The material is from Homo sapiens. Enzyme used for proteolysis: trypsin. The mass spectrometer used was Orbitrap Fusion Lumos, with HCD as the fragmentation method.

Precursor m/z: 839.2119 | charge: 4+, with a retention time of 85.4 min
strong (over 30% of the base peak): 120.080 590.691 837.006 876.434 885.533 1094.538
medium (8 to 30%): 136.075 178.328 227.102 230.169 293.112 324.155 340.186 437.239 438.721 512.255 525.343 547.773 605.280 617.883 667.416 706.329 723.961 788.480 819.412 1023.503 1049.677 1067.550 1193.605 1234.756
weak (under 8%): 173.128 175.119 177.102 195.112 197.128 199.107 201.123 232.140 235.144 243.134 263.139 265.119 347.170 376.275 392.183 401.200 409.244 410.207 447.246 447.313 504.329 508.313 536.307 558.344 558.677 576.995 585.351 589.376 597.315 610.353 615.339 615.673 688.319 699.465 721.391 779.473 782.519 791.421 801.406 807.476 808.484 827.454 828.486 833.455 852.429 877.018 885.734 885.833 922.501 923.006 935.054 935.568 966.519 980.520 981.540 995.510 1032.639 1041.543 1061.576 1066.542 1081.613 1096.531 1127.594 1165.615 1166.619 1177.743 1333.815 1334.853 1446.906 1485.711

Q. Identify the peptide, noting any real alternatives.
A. (+229.16)-DMETIGFAVYEVPPELVGQPAVHLK(+229.16)R (99%)

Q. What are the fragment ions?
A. 175.12: y1, 782.52: y4, 1049.68: y7, 525.34: y7++, 1177.74: y8, 589.38: y8++, 1234.76: y9, 617.88: y9++, 1333.82: y10, 667.42: y10++, 1446.91: y11, 723.96: y11++, 788.48: y12++, 837.01: y13++, 558.34: y13+++, 885.53: y14++, 590.69: y14+++, 605.28: b3, 706.33: b4, 819.41: b5, 876.43: b6, 1023.50: b7, 1094.54: b8, 1193.61: b9, 1485.71: b11, 779.47: y12-H2O++, 828.49: y13-NH3++, 877.02: y14-NH3++, 688.32: b4-H2O, 801.41: b5-H2O, 791.42: a5, 995.51: a7, 1066.54: a8, 1165.62: a9, 195.11: int PP, 197.13: int VP, 199.11: int PE-CO, 227.10: int PE, 235.14: int VY-CO, 243.13: int EL, 263.14: int VY, 265.12: int YE-CO, 293.11: int YE, 324.16: int PPE, 340.19: int PEL, 392.18: int VYE, 401.20: int ETIG, 437.24: int PPEL, 536.31: int PPELV, 120.08: Imm-F, 136.08: Imm-Y, 230.17: intact tag, 558.68: y13+++ iso1, 1166.62: a9 iso1

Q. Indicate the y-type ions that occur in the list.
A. y1, y4, y7, y8, y9, y10, y11, y12, y13 and y14.

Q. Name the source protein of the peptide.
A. Calpain-1 catalytic subunit (CAPN1, P07384), residues 437 to 462.